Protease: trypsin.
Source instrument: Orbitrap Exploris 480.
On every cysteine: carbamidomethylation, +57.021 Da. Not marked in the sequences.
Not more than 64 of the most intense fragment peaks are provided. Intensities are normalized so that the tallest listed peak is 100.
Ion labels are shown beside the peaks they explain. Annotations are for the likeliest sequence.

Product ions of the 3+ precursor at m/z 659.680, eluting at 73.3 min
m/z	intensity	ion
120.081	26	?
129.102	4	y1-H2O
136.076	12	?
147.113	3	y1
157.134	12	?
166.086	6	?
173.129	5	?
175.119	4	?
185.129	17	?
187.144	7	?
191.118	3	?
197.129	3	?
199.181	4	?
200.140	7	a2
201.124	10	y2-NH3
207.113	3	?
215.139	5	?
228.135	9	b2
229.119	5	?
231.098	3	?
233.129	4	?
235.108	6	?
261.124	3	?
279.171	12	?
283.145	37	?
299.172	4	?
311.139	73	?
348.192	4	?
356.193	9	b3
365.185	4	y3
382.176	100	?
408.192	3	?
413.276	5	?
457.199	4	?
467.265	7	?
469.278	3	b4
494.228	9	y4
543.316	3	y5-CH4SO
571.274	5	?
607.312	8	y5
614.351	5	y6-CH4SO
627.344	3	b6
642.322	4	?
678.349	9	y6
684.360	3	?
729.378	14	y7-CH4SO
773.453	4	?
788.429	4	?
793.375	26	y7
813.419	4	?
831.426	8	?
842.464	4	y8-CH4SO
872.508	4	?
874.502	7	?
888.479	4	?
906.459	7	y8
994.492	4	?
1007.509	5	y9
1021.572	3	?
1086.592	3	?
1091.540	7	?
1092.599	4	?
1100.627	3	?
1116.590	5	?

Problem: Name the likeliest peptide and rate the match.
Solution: LNQIGTLTETLDAIEM[Oxidation]AK, 99%

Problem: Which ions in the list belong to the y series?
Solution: y1, y3, y4, y5, y6, y7, y8 and y9.